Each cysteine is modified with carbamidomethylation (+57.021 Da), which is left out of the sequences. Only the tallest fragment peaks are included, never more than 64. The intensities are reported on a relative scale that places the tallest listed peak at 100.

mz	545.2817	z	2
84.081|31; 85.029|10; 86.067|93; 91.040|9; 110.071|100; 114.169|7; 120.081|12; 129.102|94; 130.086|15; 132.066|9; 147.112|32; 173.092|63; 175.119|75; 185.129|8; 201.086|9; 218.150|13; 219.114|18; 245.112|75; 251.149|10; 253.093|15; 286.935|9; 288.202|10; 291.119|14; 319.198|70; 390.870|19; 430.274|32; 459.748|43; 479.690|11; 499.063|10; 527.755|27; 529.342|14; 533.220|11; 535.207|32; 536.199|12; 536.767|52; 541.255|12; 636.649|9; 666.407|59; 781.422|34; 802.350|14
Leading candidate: GNHDHVAAIR
Match probability: 0.99
Mods: none | Explained intensity: 38% | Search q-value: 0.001 | Order taken from the database: G1-N2
Peak identities:
* 110.071 = H immonium
* 175.119 = y1
* 288.202 = y2
* 291.119 = b3-H2O
* 430.274 = y4
* 459.748 = y8²⁺
* 529.342 = y5
* 536.767 = prec-NH3²⁺
* 666.407 = y6
* 781.422 = y7
* 802.350 = b8

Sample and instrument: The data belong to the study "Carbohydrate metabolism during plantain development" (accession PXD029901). The analysed material came from Musa AAB Group. Experimental condition: material: fruit pulp; extract: phenol extraction, ammonium acetate precipitation, tryptic digest. Cleaved with trypsin. The instrument used was Q Exactive.